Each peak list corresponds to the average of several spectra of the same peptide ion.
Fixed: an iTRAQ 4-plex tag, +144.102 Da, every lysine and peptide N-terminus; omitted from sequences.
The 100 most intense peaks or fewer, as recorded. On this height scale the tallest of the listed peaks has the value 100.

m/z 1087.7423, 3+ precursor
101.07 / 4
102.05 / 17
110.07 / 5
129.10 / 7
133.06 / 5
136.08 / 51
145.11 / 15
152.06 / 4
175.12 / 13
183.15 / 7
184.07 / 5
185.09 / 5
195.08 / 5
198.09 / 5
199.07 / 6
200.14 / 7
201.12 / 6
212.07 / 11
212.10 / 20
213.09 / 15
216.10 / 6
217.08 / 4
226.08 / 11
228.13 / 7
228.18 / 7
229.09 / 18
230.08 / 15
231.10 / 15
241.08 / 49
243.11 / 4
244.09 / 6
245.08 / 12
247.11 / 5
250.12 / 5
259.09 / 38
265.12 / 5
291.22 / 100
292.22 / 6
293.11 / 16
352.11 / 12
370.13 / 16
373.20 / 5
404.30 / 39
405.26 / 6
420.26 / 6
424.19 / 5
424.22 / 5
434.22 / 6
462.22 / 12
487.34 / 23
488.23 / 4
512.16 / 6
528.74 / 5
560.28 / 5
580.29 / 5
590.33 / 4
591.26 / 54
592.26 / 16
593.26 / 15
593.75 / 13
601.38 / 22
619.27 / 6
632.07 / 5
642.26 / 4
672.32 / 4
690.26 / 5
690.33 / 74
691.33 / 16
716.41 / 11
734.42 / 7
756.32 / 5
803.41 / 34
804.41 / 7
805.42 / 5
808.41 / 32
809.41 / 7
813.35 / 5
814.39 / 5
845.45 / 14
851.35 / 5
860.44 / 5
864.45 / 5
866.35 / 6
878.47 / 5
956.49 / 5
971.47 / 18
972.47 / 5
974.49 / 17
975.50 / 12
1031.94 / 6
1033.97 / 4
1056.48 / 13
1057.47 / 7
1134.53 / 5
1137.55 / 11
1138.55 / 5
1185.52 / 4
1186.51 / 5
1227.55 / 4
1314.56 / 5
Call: EGMEVLS[Phospho]S[Phospho]DEEEEEEYEEDNT[Phospho]LK
Chance of being right: 98%
Mods: phosphorylation on S7, phosphorylation on S8 and phosphorylation on T21
Intensity explained: 60%
Species: Plasmodium falciparum
Interpreted peaks:
ion	m/z
immonium E	102.05
immonium Y	136.08
intact tag	145.11
int. DE-CO	217.08
int. DN	230.08
int. EE-CO	231.10
int. EE-H2O	241.08
int. DE	245.08
int. EE	259.09
int. EY-CO	265.12
y(1)	291.22
y(1) 13C	292.22
int. EY	293.11
y(2)	404.30
a(3)	434.22
b(3)	462.22
y(3)-H3PO4	487.34
b(4)	591.26
b(4) 13C	592.26
y(4)-H3PO4	601.38
b(5)-H2O	672.32
b(5)	690.33
b(5) 13C	691.33
y(5)-H3PO4	716.41
b(6)	803.41
b(6) 13C	804.41
b(6) 13C2	805.42
y(5)	814.39
y(6)-H3PO4	845.45
y(7)-H3PO4	974.49
y(7)-H3PO4 13C	975.50
y(8)-H3PO4	1137.55
y(8)-H3PO4 13C	1138.55

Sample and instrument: The analysed material came from Plasmodium falciparum. Precursors were fragmented using HCD.